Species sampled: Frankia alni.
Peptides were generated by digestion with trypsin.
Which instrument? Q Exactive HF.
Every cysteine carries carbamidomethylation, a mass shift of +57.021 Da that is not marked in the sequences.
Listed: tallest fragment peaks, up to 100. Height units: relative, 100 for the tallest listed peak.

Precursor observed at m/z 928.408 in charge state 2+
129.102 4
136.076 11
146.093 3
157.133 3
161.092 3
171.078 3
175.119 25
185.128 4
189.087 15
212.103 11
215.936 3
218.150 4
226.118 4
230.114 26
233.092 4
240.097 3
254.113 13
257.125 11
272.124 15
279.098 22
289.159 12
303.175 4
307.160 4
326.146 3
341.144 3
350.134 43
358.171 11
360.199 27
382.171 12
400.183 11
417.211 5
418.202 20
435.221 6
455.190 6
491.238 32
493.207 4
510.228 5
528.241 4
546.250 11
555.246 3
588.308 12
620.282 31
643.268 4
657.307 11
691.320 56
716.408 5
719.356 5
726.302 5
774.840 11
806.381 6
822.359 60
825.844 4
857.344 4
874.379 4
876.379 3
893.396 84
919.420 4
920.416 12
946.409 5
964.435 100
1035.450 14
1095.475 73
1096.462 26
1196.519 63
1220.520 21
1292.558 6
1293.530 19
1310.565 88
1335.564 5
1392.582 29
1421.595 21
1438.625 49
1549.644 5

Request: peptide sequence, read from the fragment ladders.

The precursor ion (m/z 928.408, charge 2+) has a neutral mass of 1854.801 Da.

For the y series, read from the C-terminus and start from water plus a proton (19.018):
y1 175.119: +156.101 = R
y2 303.175: +128.056 = Q
y3 360.199: +57.024 = G
y4 491.238: +131.039 = M
y5 620.282: +129.044 = E
y6 691.320: +71.038 = A
y7 822.359: +131.039 = M
y8 893.396: +71.037 = A
y9 964.435: +71.039 = A
y10 1095.475: +131.040 = M
y11 1196.519: +101.044 = T
y12 1310.565: +114.046 = N
y13 1438.625: +128.060 = Q
Between the last y ion and the whole peptide (MH+): 417.18 = a gap that this step does not resolve

We read the b series from the N-terminus, starting from a proton (1.007):
b2 189.087: +188.080 = a gap that could be G + M, or S + T
b? 546.250: +357.163 = a gap that this step does not resolve

Given the precursor mass, the b ion at 189.087 and the y ion at 1438.625 break bonds that are 229.10 apart: a gap that could be Q + T

Result: {188.080}{229.10}QNTMAAMAEMGQR, incomplete where a mass is shown.

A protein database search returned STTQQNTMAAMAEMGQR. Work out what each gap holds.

188.080 Da is ST, whose residues add up to 188.080.
229.10 Da is TQ, whose residues add up to 229.106.
Its calculated mass is 1854.802 Da, and the precursor gives 1854.801.

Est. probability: 99%
Fragment matches: 964.435 y(9) | 1310.565 y(12) | 893.396 y(8) | 1095.475 y(10) | 1196.519 y(11) | 822.359 y(7) | 691.320 y(6) | 1438.625 y(13) | 491.238 y(4) | 620.282 y(5) | 360.199 y(3) | 230.114 int(TQ) | 175.119 y(1) | 1421.595 y(13)-NH3 | 1293.530 y(12)-NH3 | 272.124 b(3)-H2O | 189.087 b(2) | 212.103 int(TQ-H2O) | 257.125 int(QQ) | 400.183 b(4)-H2O | 546.250 b(5) | 774.840 y(14)-H2O++ | 358.171 int(TQQ) | 1292.558 y(12)-H2O | 1549.644 y(14)-NH3 | 303.175 y(2) | 528.241 b(5)-H2O | 874.379 b(8)-H2O | 643.268 b(6)-NH3 | 171.078 b(2)-H2O | 161.092 a(2)